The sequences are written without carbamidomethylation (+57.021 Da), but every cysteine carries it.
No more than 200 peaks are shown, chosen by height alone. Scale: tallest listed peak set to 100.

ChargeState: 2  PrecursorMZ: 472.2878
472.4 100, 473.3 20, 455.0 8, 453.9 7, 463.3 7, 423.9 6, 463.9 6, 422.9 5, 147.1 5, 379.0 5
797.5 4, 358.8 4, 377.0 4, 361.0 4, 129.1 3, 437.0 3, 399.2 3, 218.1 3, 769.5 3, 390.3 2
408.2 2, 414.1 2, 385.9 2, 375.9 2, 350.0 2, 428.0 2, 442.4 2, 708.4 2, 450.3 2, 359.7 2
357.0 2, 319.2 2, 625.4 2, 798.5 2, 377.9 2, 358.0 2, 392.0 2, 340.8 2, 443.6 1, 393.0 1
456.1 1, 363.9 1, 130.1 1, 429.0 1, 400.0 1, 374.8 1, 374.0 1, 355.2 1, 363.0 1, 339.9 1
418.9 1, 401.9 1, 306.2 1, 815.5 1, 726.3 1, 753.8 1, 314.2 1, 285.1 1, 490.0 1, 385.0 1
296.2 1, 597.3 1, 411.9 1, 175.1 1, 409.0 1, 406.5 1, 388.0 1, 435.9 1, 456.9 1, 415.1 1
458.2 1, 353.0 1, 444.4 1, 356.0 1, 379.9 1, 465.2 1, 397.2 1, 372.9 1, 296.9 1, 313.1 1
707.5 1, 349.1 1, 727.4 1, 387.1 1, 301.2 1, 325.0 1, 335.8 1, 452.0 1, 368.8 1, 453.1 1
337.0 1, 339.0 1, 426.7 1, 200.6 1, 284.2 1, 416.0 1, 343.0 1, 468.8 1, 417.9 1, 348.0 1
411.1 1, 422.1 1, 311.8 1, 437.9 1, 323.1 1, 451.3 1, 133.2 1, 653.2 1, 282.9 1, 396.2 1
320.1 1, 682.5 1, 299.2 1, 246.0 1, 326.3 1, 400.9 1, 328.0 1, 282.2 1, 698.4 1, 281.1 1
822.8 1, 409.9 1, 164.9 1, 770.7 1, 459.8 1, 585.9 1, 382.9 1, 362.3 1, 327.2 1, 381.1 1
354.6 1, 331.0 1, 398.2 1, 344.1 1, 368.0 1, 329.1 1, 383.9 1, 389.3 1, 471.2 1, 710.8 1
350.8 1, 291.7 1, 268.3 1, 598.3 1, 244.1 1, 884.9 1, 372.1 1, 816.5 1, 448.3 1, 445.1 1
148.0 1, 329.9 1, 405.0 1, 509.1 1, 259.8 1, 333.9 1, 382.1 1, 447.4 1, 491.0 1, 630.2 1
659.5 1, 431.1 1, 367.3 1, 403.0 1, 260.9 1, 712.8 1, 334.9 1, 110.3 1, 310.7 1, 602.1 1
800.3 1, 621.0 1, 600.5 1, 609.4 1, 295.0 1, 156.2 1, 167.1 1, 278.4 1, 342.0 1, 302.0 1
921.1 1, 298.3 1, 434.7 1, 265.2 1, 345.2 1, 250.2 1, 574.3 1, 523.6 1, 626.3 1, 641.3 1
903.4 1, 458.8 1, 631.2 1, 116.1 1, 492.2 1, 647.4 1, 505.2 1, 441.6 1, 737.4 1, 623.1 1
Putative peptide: KRGPSVTAK (95%)
Mods: none
Chemical formula: C40H74N14O12
Precursor error: -0.0 ppm
Cleavages seen: 6 of 8
Protein: Peptidyl-prolyl cis-trans isomerase C (PPIC, P45877)
Residues: 31-39
Precursor neutral mass: 942.561 Da
Stretches of unproven order: G3-P4, S5-V6
What each peak is:
463.3: parent-H2O++
147.1: y1
797.5: b8
129.1: y1-H2O
218.1: y2
708.4: b7-H2O
319.2: y3
625.4: b6
798.5: b8 isotope
815.5: y8
726.3: b7
314.2: a3
285.1: b2
268.3: b2-NH3
816.5: y8 isotope
626.3: b6 isotope
505.2: y5

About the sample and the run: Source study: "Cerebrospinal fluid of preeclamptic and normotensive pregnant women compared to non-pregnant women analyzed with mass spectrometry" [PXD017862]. The sample derives from Homo sapiens. The study asks whether pregnancy-related proteins in cerebrospinal fluid are associated with preeclampsia. CSF collected at spinal anesthesia from preeclamptic women, normotensive pregnant women and non-pregnant women was compared by label-free proteomics. Sample conditions: material: cerebrospinal fluid. The proteins underwent trypsin digestion. Instrument: Orbitrap Fusion Lumos, HCD. Fragment m/z values are accurate only to about 0.5.